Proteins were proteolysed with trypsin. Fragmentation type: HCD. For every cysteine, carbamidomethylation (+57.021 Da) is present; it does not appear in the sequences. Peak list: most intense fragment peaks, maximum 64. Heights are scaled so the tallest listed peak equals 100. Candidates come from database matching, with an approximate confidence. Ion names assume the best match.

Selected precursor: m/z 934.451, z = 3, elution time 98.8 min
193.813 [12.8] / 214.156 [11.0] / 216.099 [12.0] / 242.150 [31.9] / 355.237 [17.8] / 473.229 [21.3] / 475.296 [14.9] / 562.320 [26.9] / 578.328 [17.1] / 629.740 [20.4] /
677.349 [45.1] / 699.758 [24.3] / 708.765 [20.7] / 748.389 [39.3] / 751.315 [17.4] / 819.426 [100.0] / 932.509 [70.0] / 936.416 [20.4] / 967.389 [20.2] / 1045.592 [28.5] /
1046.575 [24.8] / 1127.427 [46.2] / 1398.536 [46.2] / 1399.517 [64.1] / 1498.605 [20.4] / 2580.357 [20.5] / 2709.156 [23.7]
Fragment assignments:
* 475.296 = y4
* 562.320 = y5 +S
* 677.349 = y6 +D
* 748.389 = y7 +A
* 819.426 = y8 +A
* 932.509 = y9 +L
* 1045.592 = y10 +L
* 473.229 = b4
* 751.315 = b6 +YD
* 967.389 = b8 +TD
* 1127.427 = b9 +C
* 578.328 = y11-H2O^2
* 1398.536 = b12-H2O
* 214.156 = int. IQ-CO
* 216.099 = int. SQ
* 242.150 = int. IQ
* 355.237 = int. IQL
Best match: LPMMYDTDCMASVIQLLAADSQSLK, high, 90%
Modified residues: only the fixed ones
Molecular formula: C119H197N29O40S4
Monoisotopic mass: 2800.3155 Da
Explained intensity: 69%
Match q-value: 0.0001
Precursor neutral mass: 2800.331 Da
Order not fixed by the main ion series: L1-M4, Y5-D6, T7-D8, M10-Q15, Q22-K25